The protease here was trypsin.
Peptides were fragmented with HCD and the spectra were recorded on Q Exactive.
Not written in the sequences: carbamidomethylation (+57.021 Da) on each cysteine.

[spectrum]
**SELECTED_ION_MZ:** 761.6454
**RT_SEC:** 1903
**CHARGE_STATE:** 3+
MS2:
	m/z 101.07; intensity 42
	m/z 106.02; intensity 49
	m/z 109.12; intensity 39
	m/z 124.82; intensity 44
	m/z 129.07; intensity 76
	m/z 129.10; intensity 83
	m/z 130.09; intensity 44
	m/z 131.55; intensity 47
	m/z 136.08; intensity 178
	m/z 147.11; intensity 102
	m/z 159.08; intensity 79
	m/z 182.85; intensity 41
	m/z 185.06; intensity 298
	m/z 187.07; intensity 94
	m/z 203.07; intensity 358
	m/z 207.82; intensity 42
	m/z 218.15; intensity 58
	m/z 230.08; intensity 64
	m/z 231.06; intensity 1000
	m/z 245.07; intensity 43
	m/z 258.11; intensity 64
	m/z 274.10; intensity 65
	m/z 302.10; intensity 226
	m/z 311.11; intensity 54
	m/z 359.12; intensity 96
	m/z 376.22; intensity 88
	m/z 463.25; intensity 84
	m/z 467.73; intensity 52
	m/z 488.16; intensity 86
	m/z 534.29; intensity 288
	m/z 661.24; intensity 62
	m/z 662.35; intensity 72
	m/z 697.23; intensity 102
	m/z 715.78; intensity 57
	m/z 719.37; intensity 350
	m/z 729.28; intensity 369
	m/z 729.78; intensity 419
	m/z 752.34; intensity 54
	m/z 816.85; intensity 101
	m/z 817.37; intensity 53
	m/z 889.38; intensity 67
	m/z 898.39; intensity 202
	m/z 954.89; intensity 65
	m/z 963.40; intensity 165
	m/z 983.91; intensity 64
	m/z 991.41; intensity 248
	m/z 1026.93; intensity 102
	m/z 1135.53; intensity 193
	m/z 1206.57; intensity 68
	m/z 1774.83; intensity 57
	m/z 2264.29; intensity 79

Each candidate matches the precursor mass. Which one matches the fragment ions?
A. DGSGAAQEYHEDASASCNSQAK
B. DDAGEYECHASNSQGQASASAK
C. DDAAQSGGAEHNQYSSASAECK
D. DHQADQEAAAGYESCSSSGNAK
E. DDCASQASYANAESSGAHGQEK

B, that is, DDAGEYECHASNSQGQASASAK. Matched b and y ion counts: 3 for A, 19 for B, 6 for C, 2 for D and 3 for E.

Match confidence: very high
Assignments: y1 (147.11), y2 (218.15), y4 (376.22), y5 (463.25), y6 (534.29), y7 (662.35), y8 (719.37), y10^2 (467.73), y12 (1135.53), y13 (1206.57), y15^2 (752.34), y16^2 (816.85), y17^2 (898.39), y19^2 (991.41), y20^2 (1026.93), b2 (231.06), b3 (302.10), b4 (359.12), b5 (488.16), y1-H2O (129.10), y1-NH3 (130.09), y17-H2O^2 (889.38), a2 (203.07), a3 (274.10), AG internal (129.07), AS internal (159.08), DA internal (187.07), AGE internal (258.11), imm(Q) (101.07), imm(Y) (136.08)